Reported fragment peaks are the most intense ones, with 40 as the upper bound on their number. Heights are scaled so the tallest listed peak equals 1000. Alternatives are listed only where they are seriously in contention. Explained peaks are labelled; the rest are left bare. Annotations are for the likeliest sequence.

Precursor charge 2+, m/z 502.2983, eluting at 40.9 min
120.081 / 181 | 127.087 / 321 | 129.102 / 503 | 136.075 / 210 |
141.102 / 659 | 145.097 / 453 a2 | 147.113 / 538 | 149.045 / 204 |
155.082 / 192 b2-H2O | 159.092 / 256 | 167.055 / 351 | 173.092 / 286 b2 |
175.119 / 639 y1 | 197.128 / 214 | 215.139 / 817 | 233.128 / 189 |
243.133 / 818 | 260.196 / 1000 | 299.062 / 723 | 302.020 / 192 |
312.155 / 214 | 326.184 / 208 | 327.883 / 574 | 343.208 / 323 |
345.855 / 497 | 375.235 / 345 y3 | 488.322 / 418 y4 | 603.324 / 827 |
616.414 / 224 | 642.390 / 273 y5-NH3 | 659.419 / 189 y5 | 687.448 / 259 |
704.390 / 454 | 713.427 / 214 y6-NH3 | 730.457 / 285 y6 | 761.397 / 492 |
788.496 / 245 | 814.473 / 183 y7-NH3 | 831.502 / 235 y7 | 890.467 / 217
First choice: ATTAK(+43.01)LSLR
Assignment confidence: highly likely, 90%
Modifications: carbamylation on K5
Chemical formula: C42H78N14O14
Theoretical neutral mass: 1002.5822 Da
Precursor error: -0.1 ppm
Backbone bonds with an ion: 6 of 8
From protein: Uncharacterized protein (PTSG_02659, F2U2Y1)
Species: Salpingoeca rosetta

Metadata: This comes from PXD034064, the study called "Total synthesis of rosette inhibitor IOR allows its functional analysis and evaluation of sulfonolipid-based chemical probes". Digestion was done with trypsin.